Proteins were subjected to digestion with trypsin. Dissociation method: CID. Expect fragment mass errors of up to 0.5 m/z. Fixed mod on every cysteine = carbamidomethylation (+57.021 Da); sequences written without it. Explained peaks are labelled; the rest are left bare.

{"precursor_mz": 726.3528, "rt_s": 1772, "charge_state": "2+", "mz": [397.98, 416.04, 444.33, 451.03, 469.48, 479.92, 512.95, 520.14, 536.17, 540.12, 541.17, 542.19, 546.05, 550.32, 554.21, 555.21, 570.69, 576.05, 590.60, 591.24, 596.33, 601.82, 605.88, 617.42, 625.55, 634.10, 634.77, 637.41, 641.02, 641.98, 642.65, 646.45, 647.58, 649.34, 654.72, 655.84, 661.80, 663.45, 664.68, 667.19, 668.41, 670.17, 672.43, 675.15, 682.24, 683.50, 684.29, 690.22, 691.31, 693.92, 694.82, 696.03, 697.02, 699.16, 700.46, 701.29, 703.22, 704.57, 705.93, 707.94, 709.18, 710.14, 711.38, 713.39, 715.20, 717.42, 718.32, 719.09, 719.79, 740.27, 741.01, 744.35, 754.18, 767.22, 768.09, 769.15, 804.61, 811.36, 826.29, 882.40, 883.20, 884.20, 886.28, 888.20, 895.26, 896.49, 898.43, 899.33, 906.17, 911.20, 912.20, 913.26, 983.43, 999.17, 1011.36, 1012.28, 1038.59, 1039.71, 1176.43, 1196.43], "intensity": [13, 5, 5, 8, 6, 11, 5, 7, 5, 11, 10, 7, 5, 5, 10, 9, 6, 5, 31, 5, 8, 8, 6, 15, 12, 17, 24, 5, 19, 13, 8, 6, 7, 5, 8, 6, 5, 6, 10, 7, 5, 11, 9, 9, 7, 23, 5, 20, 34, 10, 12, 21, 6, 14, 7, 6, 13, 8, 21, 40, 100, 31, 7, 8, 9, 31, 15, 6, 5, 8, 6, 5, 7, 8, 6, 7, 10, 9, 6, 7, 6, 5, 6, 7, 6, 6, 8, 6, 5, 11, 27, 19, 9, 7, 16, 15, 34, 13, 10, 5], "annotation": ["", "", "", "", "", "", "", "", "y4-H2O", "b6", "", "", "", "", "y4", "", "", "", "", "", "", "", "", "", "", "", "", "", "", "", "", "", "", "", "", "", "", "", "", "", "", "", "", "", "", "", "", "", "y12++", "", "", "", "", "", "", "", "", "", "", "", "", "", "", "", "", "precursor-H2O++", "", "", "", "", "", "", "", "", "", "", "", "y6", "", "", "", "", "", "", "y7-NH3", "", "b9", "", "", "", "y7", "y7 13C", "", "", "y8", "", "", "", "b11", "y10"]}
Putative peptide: ALAGQVTQEN[Deamidated]YEK
ID confidence: moderate, 80%
Close rivals: ALAGQVTQ[Deamidated]ENYEK [very low, 10%]
Observed mass: 1450.691 Da